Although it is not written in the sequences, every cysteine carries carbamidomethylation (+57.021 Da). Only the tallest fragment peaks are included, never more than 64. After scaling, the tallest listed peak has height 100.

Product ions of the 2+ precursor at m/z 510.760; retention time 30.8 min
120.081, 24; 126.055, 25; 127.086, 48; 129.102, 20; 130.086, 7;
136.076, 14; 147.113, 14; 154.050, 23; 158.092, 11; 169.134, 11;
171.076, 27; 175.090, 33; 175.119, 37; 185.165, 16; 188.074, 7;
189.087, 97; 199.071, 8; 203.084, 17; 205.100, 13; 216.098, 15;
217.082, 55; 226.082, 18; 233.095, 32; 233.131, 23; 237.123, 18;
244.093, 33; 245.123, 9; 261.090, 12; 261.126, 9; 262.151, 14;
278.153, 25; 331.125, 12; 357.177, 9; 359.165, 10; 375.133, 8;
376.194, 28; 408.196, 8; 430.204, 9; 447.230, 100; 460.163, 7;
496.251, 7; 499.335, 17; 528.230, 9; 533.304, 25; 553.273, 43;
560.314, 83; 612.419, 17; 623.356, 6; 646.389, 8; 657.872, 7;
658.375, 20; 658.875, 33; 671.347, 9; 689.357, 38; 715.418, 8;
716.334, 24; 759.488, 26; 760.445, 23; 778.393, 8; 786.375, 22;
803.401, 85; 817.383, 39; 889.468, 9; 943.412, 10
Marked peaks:
175.119: y1 +R
533.304: y5
646.389: y6 +I
889.468: y8 +EN
261.090: b2 +ME
375.133: b3 +N
158.092: y1-17
233.095: a2
Possible identities:
  MENISVTAR (confidence 75%)
  something else (confidence 25%)

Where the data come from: Sample conditions: organism: Metallosphaera javensis; material: whole cells; treatment: none (host monoculture). Cleaved with trypsin. The measurements used Orbitrap Exploris 480 as the mass spectrometer and HCD for fragmentation.